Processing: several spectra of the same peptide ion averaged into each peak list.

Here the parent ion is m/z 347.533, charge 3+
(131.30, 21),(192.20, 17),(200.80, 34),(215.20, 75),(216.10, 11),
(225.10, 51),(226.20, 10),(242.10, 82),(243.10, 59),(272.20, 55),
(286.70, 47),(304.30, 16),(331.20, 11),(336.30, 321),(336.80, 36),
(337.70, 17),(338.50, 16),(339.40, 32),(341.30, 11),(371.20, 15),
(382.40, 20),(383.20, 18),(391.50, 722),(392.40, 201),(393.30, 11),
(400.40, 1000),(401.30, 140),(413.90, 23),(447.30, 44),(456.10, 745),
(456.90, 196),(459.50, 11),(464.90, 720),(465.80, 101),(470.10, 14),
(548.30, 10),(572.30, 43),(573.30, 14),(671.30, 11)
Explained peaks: 200.80 -> y3 2+ | 225.10 -> b2-NH3 | 242.10 -> b2 | 272.20 -> y2 | 286.70 -> y5 2+ | 336.30 -> y6 2+ | 382.40 -> y3-H2O | 400.40 -> y3 or y7 2+ | 572.30 -> y5 | 573.30 -> y5 isotope
Plausible peptides:
* LQQVGDKPR [0.98]
Mods: none
Molecular formula: C44H77N15O14
Monoisotopic mass: 1039.5774 Da
From protein: Transcription termination/antitermination protein NusG (nusG, P0AFG0)

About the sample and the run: Sample origin: Escherichia coli. Peptides were fragmented with CID. Low-resolution MS/MS; allow 0.5 m/z on fragment masses.